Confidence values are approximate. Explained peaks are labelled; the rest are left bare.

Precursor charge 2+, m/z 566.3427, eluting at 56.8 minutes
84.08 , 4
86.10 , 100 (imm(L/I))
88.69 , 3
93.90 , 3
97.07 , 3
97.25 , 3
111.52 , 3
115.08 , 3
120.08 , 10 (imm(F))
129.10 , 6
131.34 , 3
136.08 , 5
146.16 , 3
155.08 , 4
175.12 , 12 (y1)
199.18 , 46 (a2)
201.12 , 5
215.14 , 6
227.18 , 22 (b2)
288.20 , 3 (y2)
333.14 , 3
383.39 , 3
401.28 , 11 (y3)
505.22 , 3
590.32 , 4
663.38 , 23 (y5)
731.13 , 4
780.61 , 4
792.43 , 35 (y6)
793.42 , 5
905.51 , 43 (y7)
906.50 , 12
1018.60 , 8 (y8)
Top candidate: LLIEFDLIR
ID confidence: very high, 99%
Formula: C54H90N12O14 | Calculated monoisotopic mass: 1130.6699 Da | Share of listed intensity explained: 78% | Bonds covered: 7 of 8 | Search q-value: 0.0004 | Species: Anaerostipes caccae | Precursor neutral mass: 1130.671 Da | Order taken from the database: F5-D6

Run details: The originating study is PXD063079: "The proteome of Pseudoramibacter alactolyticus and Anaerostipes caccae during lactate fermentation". The study covers Anaerostipes caccae and Pseudoramibacter alactolyticus. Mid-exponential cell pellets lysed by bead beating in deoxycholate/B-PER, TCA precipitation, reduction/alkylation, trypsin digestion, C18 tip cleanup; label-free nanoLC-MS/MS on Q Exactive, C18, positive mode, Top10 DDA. Conditions of this sample: material: cells; time: mid-exponential phase. Proteins were subjected to digestion with trypsin. The spectra come from Q Exactive, and fragmentation was by HCD.